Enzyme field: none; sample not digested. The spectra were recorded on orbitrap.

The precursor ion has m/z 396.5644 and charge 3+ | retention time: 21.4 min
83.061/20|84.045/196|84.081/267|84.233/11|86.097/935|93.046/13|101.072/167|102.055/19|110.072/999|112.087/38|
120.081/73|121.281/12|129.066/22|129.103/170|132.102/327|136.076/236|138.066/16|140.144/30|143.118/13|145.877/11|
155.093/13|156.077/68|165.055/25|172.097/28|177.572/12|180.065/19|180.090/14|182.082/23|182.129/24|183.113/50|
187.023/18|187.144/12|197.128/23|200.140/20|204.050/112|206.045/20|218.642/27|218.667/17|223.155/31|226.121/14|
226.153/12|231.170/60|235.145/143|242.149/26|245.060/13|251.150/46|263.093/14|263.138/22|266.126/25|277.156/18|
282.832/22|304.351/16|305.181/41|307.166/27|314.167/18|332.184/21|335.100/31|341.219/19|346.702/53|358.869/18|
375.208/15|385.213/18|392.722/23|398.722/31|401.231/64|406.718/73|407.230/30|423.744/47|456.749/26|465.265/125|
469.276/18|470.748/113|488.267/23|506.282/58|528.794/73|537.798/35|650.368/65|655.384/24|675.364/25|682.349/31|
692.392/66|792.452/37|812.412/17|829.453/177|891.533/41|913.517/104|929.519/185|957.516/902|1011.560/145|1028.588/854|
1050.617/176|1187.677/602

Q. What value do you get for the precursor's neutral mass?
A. 1186.671 Da, which is the difference m/z − 1.00728 multiplied by 3.

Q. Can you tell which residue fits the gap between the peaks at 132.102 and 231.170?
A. Taking the difference yields 99.068, in agreement with valine (V), residue mass 99.068.

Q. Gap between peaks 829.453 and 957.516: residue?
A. The gap amounts to 128.063; the matching residue is glutamine (Q) at residue mass 128.059.

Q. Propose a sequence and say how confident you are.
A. HLRERHQVI, confident

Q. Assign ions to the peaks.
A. 132.102 -> y1, 231.170 -> y2, 469.276 -> y7²⁺, 1050.617 -> y8, 251.150 -> b2, 692.392 -> b5, 346.702 -> b5²⁺, 829.453 -> b6, 957.516 -> b7, 528.794 -> b8²⁺, 341.219 -> y3-H2O, 675.364 -> b5-NH3, 406.718 -> b6-NH3²⁺, 470.748 -> b7-NH3²⁺, 223.155 -> a2, 929.519 -> a7, 1187.677 -> parent, 266.126 -> int(HQ), 84.045 -> imm. E-H2O, 86.097 -> imm. L/I, 101.072 -> imm. Q, 102.055 -> imm. E, 110.072 -> imm. H, 112.087 -> imm. R-NH3